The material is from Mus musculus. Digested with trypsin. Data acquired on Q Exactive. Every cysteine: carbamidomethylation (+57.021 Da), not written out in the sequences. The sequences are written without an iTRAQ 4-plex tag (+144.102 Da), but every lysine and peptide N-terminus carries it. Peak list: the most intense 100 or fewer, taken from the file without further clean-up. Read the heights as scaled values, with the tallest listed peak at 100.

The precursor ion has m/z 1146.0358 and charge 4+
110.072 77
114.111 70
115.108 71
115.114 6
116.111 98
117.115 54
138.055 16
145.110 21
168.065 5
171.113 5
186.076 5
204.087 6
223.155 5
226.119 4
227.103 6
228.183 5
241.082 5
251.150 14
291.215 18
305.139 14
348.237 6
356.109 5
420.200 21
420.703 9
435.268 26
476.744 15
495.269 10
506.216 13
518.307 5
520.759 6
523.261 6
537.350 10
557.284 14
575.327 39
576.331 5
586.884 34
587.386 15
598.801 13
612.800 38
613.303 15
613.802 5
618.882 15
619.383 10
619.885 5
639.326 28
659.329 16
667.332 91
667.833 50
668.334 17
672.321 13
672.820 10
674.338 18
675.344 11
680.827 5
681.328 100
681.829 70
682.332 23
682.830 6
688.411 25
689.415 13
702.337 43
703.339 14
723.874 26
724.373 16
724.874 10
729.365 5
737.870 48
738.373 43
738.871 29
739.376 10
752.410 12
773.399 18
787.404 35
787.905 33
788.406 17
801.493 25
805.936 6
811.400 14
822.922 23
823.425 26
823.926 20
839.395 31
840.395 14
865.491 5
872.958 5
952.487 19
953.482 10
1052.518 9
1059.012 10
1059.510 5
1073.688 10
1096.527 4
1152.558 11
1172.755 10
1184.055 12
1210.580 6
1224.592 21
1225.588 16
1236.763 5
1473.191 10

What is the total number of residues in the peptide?
Residues: 38.

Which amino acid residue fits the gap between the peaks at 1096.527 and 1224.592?
The spacing of 128.065 matches glutamine (Q), whose residue mass is 128.059.

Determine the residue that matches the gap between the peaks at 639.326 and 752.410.
Peak-to-peak difference 113.084; matches leucine or isoleucine (L/I), residue mass 113.084.

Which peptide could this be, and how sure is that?
1. CGSGPVHISGQHLVAVEEDAES(+79.97)EDEDEEDVKLLGM(+15.99)SGK | 0.99

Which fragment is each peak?
110.072 immonium H, 114.111 reporter ion, 115.108 reporter ion, 115.114 reporter ion, 116.111 reporter ion, 117.115 reporter ion, 145.110 whole tag, 171.113 int. VA, 223.155 int. HI-CO, 251.150 int. HI, 291.215 y1, 305.139 b1, 348.237 y2, 420.200 b7^2, 420.703 b7^2 M+1, 435.268 y3, 476.744 b8^2, 506.216 b4, 518.307 y4-CH4SO, 575.327 y5-CH4SO, 576.331 y5-CH4SO M+1, 586.884 y9-CH4SO^2, 587.386 y9-CH4SO^2 M+1, 612.800 b11^2, 613.303 b11^2 M+1, 613.802 b11^2 M+2, 618.882 y9^2, 619.383 y9^2 M+1, 619.885 y9^2 M+2, 639.326 y5, 672.321 b12-H2O^2, 672.820 b12-H2O^2 M+1, 674.338 a6, 675.344 a6 M+1, 681.328 b12^2, 681.829 b12^2 M+1, 682.332 b12^2 M+2, 682.830 b12^2 M+3, 688.411 y6-CH4SO, 689.415 y6-CH4SO M+1, 702.337 b6, 703.339 b6 M+1, 737.870 b13^2, 738.373 b13^2 M+1, 738.871 b13^2 M+2, 739.376 b13^2 M+3, 752.410 y6, 787.404 b14^2, 787.905 b14^2 M+1, 788.406 b14^2 M+2, 801.493 y7-CH4SO, 811.400 a7, 822.922 b15^2, 823.425 b15^2 M+1, 823.926 b15^2 M+2, 839.395 b7, 840.395 b7 M+1, 865.491 y7, 952.487 b8, 953.482 b8 M+1, 1059.012 b19^2, 1059.510 b19^2 M+1, 1073.688 y8-CH4SO, 1096.527 b10, 1172.755 y9-CH4SO, 1184.055 y19-H3PO4^2, 1224.592 b11, 1225.588 b11 M+1, 1236.763 y9

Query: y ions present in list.
y1, y2, y3, y5, y6, y7 and y9.

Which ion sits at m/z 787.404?
The peak at m/z 787.404 is b14^2: the first 14 residues (CGSGPVHISGQHLV), charge 2+.